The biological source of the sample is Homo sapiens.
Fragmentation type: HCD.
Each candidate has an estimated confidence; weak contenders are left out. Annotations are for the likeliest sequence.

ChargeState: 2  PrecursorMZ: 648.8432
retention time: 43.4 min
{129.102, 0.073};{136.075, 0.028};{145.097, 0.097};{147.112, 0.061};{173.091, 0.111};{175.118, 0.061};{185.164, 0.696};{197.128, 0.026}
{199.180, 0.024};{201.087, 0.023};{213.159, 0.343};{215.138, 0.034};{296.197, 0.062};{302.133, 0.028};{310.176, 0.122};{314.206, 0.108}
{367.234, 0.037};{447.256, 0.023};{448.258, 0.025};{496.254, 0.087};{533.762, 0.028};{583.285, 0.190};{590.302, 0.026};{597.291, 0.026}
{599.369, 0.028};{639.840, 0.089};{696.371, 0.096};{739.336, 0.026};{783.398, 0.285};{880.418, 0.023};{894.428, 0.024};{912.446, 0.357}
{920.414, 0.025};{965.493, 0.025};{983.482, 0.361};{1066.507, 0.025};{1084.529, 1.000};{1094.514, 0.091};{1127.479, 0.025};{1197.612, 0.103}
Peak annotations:
147.112 → y1 +K
310.176 → y2 +Y
496.254 → y3 +W
583.285 → y4 +S
696.371 → y5 +L
783.398 → y6 +S
912.446 → y7 +E
983.482 → y8 +A
1084.529 → y9 +T
1197.612 → y10 +L
213.159 → b2 +VL
314.206 → b3 +T
129.102 → y1-H2O
894.428 → y7-H2O
533.762 → y9-H2O^2+
590.302 → y10-H2O^2+
296.197 → b3-H2O
367.234 → b4-H2O
185.164 → a2
639.840 → prec-H2O^2+
145.097 → internal TA-CO
173.091 → internal TA
197.128 → internal LT-H2O
201.087 → internal AE
215.138 → internal LT
302.133 → internal TAE
136.075 → immonium Y
Ranked matches:
  VLTAESLSWYK | 99%
Molecular formula: C61H93N13O18 | Calculated monoisotopic mass: 1295.6762 Da | Share of listed intensity explained: 91% | Cleavages seen: 10 of 10 | Residues the ladder does not order: none